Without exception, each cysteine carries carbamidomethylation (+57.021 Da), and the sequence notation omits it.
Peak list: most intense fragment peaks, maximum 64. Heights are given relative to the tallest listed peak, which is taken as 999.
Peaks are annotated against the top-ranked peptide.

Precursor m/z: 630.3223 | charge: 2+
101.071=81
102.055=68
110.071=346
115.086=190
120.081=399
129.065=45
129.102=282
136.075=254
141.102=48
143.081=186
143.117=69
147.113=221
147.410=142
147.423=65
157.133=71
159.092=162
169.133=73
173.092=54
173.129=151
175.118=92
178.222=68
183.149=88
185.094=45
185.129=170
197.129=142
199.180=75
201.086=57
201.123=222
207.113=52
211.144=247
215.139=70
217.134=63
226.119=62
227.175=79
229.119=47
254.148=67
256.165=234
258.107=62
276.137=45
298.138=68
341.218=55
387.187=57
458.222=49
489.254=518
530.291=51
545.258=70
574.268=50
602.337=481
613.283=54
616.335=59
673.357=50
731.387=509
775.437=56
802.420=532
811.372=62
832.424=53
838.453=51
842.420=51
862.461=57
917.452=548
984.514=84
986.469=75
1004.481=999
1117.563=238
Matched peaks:
* 102.055 = imm(E)
* 115.086 = a2
* 143.081 = b2
* 157.133 = int AL-28
* 159.092 = imm(W)
* 173.092 = int AE-28
* 173.129 = int LS-28
* 185.129 = int AL
* 201.086 = int AE
* 201.123 = int LS
* 256.165 = b3
* 276.137 = y2
* 387.187 = int ALSD
* 458.222 = b5
* 489.254 = y4
* 602.337 = y5
* 731.387 = y6
* 802.420 = y7
* 917.452 = y8
* 984.514 = b10
* 986.469 = y9-18
* 1004.481 = y9
* 1117.563 = y10
Peptide call: AALSDAELGRWA - 0.99
PTMs: none
Molecular formula: C55H86N16O18
Theoretical neutral mass: 1258.6306 Da
Error: -0.4 ppm
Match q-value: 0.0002
Order taken from the database: G9-R10, W11-A12

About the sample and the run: Precursors were fragmented using HCD; instrument: Orbitrap Fusion ETD. Sample: chemically synthesised peptides.